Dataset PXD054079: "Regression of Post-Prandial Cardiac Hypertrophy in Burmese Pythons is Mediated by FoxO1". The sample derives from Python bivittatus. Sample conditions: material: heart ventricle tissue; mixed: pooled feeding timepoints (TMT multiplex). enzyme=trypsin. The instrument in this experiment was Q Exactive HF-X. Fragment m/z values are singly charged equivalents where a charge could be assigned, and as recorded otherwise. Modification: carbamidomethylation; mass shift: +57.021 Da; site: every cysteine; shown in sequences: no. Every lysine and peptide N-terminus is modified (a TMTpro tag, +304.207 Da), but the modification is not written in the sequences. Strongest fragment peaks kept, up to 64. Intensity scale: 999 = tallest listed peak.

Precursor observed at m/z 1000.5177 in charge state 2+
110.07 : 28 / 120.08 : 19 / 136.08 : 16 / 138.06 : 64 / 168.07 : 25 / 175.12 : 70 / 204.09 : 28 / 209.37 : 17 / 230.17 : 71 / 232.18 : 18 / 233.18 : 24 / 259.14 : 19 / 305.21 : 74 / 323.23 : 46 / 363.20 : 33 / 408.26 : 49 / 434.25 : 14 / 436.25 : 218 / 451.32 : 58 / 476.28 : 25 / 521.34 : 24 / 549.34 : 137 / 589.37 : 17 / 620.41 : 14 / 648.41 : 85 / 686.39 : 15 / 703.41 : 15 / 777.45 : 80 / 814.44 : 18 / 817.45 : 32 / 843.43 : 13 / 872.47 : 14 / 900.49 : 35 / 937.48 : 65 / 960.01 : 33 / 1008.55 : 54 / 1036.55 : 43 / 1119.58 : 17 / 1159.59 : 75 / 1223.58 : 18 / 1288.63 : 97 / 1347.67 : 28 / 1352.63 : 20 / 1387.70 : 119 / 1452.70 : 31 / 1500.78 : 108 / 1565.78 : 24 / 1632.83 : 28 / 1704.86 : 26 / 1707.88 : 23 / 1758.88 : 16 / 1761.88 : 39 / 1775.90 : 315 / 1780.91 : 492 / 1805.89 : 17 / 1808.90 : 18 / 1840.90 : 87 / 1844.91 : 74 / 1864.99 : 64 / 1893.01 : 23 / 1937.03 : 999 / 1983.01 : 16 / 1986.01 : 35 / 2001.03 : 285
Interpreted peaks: [(175.12, "y(1)"), (259.14, "y(2)-NH3"), (305.21, "cleaved tag"), (363.20, "y(3)"), (408.26, "a(1)"), (436.25, "b(1)"), (476.28, "y(4)"), (521.34, "a(2)"), (549.34, "b(2)"), (589.37, "y(5)"), (620.41, "a(3)"), (648.41, "b(3)"), (686.39, "y(6)-NH3"), (703.41, "y(6)"), (777.45, "b(4)"), (817.45, "y(7)"), (900.49, "y(8)-CH4SO"), (937.48, "b(5)"), (1008.55, "a(6)"), (1036.55, "b(6)"), (1119.58, "b(7)-CH4SO"), (1159.59, "y(10)-CH4SO"), (1223.58, "y(10)"), (1288.63, "y(11)-CH4SO"), (1347.67, "b(9)-CH4SO"), (1352.63, "y(11)"), (1387.70, "y(12)-CH4SO"), (1500.78, "y(13)-CH4SO"), (1808.90, "b(13)-NH3")]
Peptide: MIVECVM[Oxidation]NNIISTR
Reliability: 99%
Runners-up: none in contention
Mods: oxidation on M7
Theoretical neutral mass: 1999.0225 Da
Precursor mass error: -0.8 ppm
Explained intensity: 34%
Cleavages seen: 12 of 13
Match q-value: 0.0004
Source protein: Fatty acid-binding protein, adipocyte (LOC103051979, A0A9F2R0R8)
Organism: Python bivittatus
Neutral mass: 1999.021 Da